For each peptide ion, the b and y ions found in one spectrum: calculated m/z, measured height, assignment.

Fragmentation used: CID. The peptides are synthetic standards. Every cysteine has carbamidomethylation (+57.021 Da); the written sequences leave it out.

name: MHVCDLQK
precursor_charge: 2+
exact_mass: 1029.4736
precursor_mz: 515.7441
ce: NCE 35
msms:
  - [147.113, 1, "y1"]
  - [252.145, 10, "y4²⁺"]
  - [269.107, 57, "b2"]
  - [275.171, 2, "y2"]
  - [322.120, 1, "b5²⁺"]
  - [332.160, 1, "y5²⁺"]
  - [368.175, 24, "b3"]
  - [378.662, 1, "b6²⁺"]
  - [381.694, 1, "y6²⁺"]
  - [388.255, 16, "y3"]
  - [442.691, 1, "b7²⁺"]
  - [450.224, 55, "y7²⁺"]
  - [503.282, 4, "y4"]
  - [528.206, 1, "b4"]
  - [643.233, 17, "b5"]
  - [663.313, 40, "y5"]
  - [756.317, 7, "b6"]
  - [762.381, 100, "y6"]
  - [884.375, 11, "b7"]
  - [899.440, 9, "y7"]

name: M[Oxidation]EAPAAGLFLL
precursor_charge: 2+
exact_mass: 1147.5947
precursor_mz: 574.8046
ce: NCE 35
msms:
  - [245.186, 34, "y2"]
  - [277.085, 9, "b2"]
  - [348.122, 30, "b3"]
  - [392.254, 47, "y3"]
  - [445.175, 1, "b4"]
  - [505.338, 9, "y4"]
  - [516.212, 28, "b5"]
  - [562.360, 42, "y5"]
  - [587.249, 38, "b6"]
  - [633.397, 29, "y6"]
  - [644.271, 11, "b7"]
  - [704.434, 1, "y7"]
  - [757.355, 81, "b8"]
  - [801.487, 40, "y8"]
  - [872.524, 1, "y9"]
  - [904.423, 100, "b9"]
  - [1017.507, 15, "b10"]

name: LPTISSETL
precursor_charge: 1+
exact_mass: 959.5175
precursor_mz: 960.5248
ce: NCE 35
msms:
  - [312.192, 16, "b3"]
  - [362.192, 1, "y3"]
  - [425.276, 21, "b4"]
  - [449.224, 3, "y4"]
  - [512.308, 29, "b5"]
  - [536.256, 11, "y5"]
  - [599.340, 10, "b6"]
  - [649.340, 100, "y6"]
  - [728.383, 78, "b7"]
  - [750.388, 34, "y7"]
  - [829.430, 89, "b8"]
  - [847.441, 70, "y8"]

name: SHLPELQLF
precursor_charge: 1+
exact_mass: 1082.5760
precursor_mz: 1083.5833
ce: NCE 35
msms:
  - [338.182, 10, "b3"]
  - [407.229, 2, "y3"]
  - [435.235, 1, "b4"]
  - [520.313, 2, "y4"]
  - [564.278, 9, "b5"]
  - [649.356, 5, "y5"]
  - [677.362, 22, "b6"]
  - [746.408, 86, "y6"]
  - [805.420, 53, "b7"]
  - [859.492, 35, "y7"]
  - [918.504, 100, "b8"]
  - [996.551, 1, "y8"]

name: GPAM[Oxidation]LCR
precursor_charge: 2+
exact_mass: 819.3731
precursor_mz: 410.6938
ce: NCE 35
msms:
  - [155.081, 31, "b2"]
  - [175.119, 35, "y1"]
  - [226.119, 18, "b3"]
  - [298.138, 8, "y4²⁺"]
  - [333.657, 31, "y5²⁺"]
  - [335.150, 46, "y2"]
  - [382.183, 100, "y6²⁺"]
  - [448.234, 61, "y3"]
  - [486.238, 29, "b5"]
  - [595.269, 54, "y4"]
  - [646.269, 20, "b6"]
  - [666.306, 66, "y5"]
  - [763.359, 1, "y6"]

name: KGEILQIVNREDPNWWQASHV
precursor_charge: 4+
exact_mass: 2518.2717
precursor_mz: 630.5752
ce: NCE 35
msms:
  - [186.124, 1, "b2"]
  - [207.111, 1, "y4²⁺"]
  - [255.145, 5, "y2"]
  - [271.140, 5, "y5²⁺"]
  - [271.171, 5, "b5²⁺"]
  - [315.166, 4, "b3"]
  - [335.200, 1, "b6²⁺"]
  - [342.177, 7, "y3"]
  - [364.180, 13, "y6²⁺"]
  - [391.742, 2, "b7²⁺"]
  - [413.214, 25, "y4"]
  - [427.582, 10, "b11³⁺"]
  - [428.250, 3, "b4"]
  - [441.276, 8, "b8²⁺"]
  - [457.219, 15, "y7²⁺"]
  - [465.925, 4, "b12³⁺"]
  - [498.275, 5, "b13³⁺"]
  - [498.298, 5, "b9²⁺"]
  - [508.904, 5, "y12³⁺"]
  - [514.241, 17, "y8²⁺"]
  - [536.290, 8, "b14³⁺"]
  - [541.273, 50, "y5"]
  - [541.334, 50, "b5"]
  - [562.767, 45, "y9²⁺"]
  - [576.348, 7, "b10²⁺"]
  - [579.941, 7, "y14³⁺"]
  - [598.316, 50, "b15³⁺"]
  - [620.281, 5, "y10²⁺"]
  - [640.870, 4, "b11²⁺"]
  - [660.322, 25, "y16³⁺"]
  - [660.343, 25, "b16³⁺"]
  - [669.393, 6, "b6"]
  - [698.383, 73, "b12²⁺"]
  - [703.029, 17, "b17³⁺"]
  - [726.708, 12, "b18³⁺"]
  - [727.352, 54, "y6"]
  - [735.711, 3, "y18³⁺"]
  - [746.910, 8, "b13²⁺"]
  - [755.719, 20, "b19³⁺"]
  - [778.726, 4, "y19³⁺"]
  - [782.477, 7, "b7"]
  - [797.733, 3, "y20³⁺"]
  - [801.405, 15, "b20³⁺"]
  - [803.931, 82, "b14²⁺"]
  - [819.874, 5, "y13²⁺"]
  - [869.408, 10, "y14²⁺"]
  - [881.545, 4, "b8"]
  - [896.971, 100, "b15²⁺"]
  - [913.432, 6, "y7"]
  - [925.950, 6, "y15²⁺"]
  - [989.980, 6, "y16²⁺"]
  - [990.010, 6, "b16²⁺"]
  - [995.588, 2, "b9"]
  - [1027.474, 1, "y8"]
  - [1046.522, 1, "y17²⁺"]
  - [1054.040, 2, "b17²⁺"]
  - [1089.558, 3, "b18²⁺"]
  - [1124.527, 1, "y9"]
  - [1151.690, 1, "b10"]
  - [1167.585, 1, "y19²⁺"]
  - [1201.604, 1, "b20²⁺"]
  - [1239.554, 1, "y10"]

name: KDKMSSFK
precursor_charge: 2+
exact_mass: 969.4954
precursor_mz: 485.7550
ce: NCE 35
msms:
  - [147.113, 2, "y1"]
  - [244.129, 30, "b2"]
  - [252.136, 1, "b4²⁺"]
  - [294.181, 1, "y2"]
  - [300.147, 1, "y5²⁺"]
  - [339.168, 1, "b6²⁺"]
  - [364.194, 15, "y6²⁺"]
  - [372.224, 1, "b3"]
  - [381.213, 1, "y3"]
  - [412.702, 1, "b7²⁺"]
  - [421.707, 1, "y7²⁺"]
  - [468.245, 14, "y4"]
  - [590.297, 1, "b5"]
  - [599.286, 1, "y5"]
  - [677.329, 1, "b6"]
  - [727.381, 100, "y6"]
  - [824.397, 5, "b7"]
  - [842.408, 2, "y7"]

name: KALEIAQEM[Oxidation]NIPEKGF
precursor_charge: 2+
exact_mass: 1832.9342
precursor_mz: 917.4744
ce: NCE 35
msms:
  - [313.223, 1, "b3"]
  - [351.203, 12, "y3"]
  - [442.248, 2, "b8²⁺"]
  - [442.266, 2, "b4"]
  - [476.234, 1, "y8²⁺"]
  - [480.245, 2, "y4"]
  - [555.350, 6, "b5"]
  - [572.787, 1, "b10²⁺"]
  - [577.298, 90, "y5"]
  - [626.387, 5, "b6"]
  - [629.329, 1, "b11²⁺"]
  - [640.303, 1, "y11²⁺"]
  - [677.855, 1, "b12²⁺"]
  - [690.382, 4, "y6"]
  - [742.377, 1, "b13²⁺"]
  - [754.446, 6, "b7"]
  - [761.366, 1, "y13²⁺"]
  - [804.425, 4, "y7"]
  - [806.424, 3, "b14²⁺"]
  - [817.908, 1, "y14²⁺"]
  - [834.935, 15, "b15²⁺"]
  - [853.427, 2, "y15²⁺"]
  - [883.488, 7, "b8"]
  - [951.460, 5, "y8"]
  - [1030.524, 2, "b9"]
  - [1080.503, 6, "y9"]
  - [1144.567, 6, "b10"]
  - [1208.562, 5, "y10"]
  - [1257.651, 100, "b11"]
  - [1279.599, 12, "y11"]
  - [1354.703, 1, "b12"]
  - [1392.683, 4, "y12"]
  - [1483.746, 7, "b13"]
  - [1521.725, 2, "y13"]
  - [1611.841, 1, "b14"]
  - [1634.809, 1, "y14"]
  - [1705.847, 1, "y15"]

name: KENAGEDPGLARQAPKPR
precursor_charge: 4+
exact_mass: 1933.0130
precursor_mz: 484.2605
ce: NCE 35
msms:
  - [175.119, 1, "y1"]
  - [200.637, 1, "y3²⁺"]
  - [222.116, 1, "b4²⁺"]
  - [249.163, 1, "y4²⁺"]
  - [250.627, 1, "b5²⁺"]
  - [258.145, 1, "b2"]
  - [272.172, 1, "y2"]
  - [284.682, 1, "y5²⁺"]
  - [284.844, 1, "y7³⁺"]
  - [308.523, 1, "y8³⁺"]
  - [315.148, 1, "b6²⁺"]
  - [346.217, 1, "y9³⁺"]
  - [348.711, 1, "y6²⁺"]
  - [365.224, 1, "y10³⁺"]
  - [372.188, 1, "b3"]
  - [372.662, 1, "b7²⁺"]
  - [397.575, 100, "y11³⁺"]
  - [413.542, 1, "b12³⁺"]
  - [421.188, 1, "b8²⁺"]
  - [426.762, 1, "y7²⁺"]
  - [435.918, 2, "y12³⁺"]
  - [443.225, 1, "b4"]
  - [456.229, 1, "b13³⁺"]
  - [462.280, 2, "y8²⁺"]
  - [497.319, 2, "y4"]
  - [500.246, 1, "b5"]
  - [506.241, 1, "b10²⁺"]
  - [512.258, 1, "b15³⁺"]
  - [518.822, 2, "y9²⁺"]
  - [521.618, 1, "y15³⁺"]
  - [547.333, 6, "y10²⁺"]
  - [554.957, 1, "b16³⁺"]
  - [559.632, 1, "y16³⁺"]
  - [568.357, 1, "y5"]
  - [587.308, 1, "b17³⁺"]
  - [595.859, 10, "y11²⁺"]
  - [619.810, 1, "b12²⁺"]
  - [629.289, 1, "b6"]
  - [653.373, 2, "y12²⁺"]
  - [683.839, 1, "b13²⁺"]
  - [696.415, 1, "y6"]
  - [717.894, 1, "y13²⁺"]
  - [719.358, 1, "b14²⁺"]
  - [744.316, 17, "b7"]
  - [746.405, 2, "y14²⁺"]
  - [781.924, 1, "y15²⁺"]
  - [831.932, 1, "b16²⁺"]
  - [838.945, 1, "y16²⁺"]
  - [852.516, 1, "y7"]
  - [880.458, 1, "b17²⁺"]
  - [898.390, 1, "b9"]
  - [1011.474, 1, "b10"]
  - [1093.659, 1, "y10"]

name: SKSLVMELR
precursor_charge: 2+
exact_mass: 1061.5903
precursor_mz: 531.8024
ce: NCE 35
msms:
  - [175.119, 2, "y1"]
  - [216.134, 21, "b2"]
  - [258.163, 1, "b5²⁺"]
  - [274.647, 1, "y4²⁺"]
  - [288.203, 21, "y2"]
  - [303.166, 5, "b3"]
  - [324.181, 1, "y5²⁺"]
  - [388.205, 1, "b7²⁺"]
  - [416.250, 8, "b4"]
  - [417.246, 7, "y3"]
  - [424.239, 1, "y7²⁺"]
  - [444.747, 1, "b8²⁺"]
  - [488.286, 5, "y8²⁺"]
  - [515.319, 12, "b5"]
  - [548.286, 30, "y4"]
  - [646.359, 4, "b6"]
  - [647.354, 32, "y5"]
  - [760.439, 25, "y6"]
  - [775.402, 14, "b7"]
  - [847.471, 100, "y7"]
  - [888.486, 3, "b8"]
  - [975.566, 1, "y8"]

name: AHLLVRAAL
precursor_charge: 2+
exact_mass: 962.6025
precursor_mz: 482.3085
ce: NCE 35
msms:
  - [203.139, 1, "y2"]
  - [209.103, 64, "b2"]
  - [218.139, 1, "b4²⁺"]
  - [265.176, 1, "y5²⁺"]
  - [274.176, 1, "y3"]
  - [322.187, 52, "b3"]
  - [345.724, 5, "b6²⁺"]
  - [378.261, 1, "y7²⁺"]
  - [381.243, 11, "b7²⁺"]
  - [416.761, 45, "b8²⁺"]
  - [430.277, 12, "y4"]
  - [435.271, 13, "b4"]
  - [446.790, 27, "y8²⁺"]
  - [529.346, 28, "y5"]
  - [534.340, 6, "b5"]
  - [642.430, 69, "y6"]
  - [690.441, 2, "b6"]
  - [755.514, 100, "y7"]
  - [761.478, 2, "b7"]
  - [832.515, 3, "b8"]
  - [892.573, 1, "y8"]

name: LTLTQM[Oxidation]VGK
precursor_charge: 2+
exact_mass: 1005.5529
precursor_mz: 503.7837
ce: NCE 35
msms:
  - [147.113, 1, "y1"]
  - [204.134, 10, "y2"]
  - [215.139, 25, "b2"]
  - [289.652, 1, "y5²⁺"]
  - [303.203, 7, "y3"]
  - [328.223, 1, "b3"]
  - [340.176, 4, "y6²⁺"]
  - [396.718, 48, "y7²⁺"]
  - [429.271, 8, "b4"]
  - [447.242, 11, "y8²⁺"]
  - [450.238, 9, "y4"]
  - [557.329, 3, "b5"]
  - [578.297, 19, "y5"]
  - [679.344, 54, "y6"]
  - [704.365, 4, "b6"]
  - [792.428, 100, "y7"]
  - [803.433, 11, "b7"]
  - [860.455, 5, "b8"]
  - [893.476, 10, "y8"]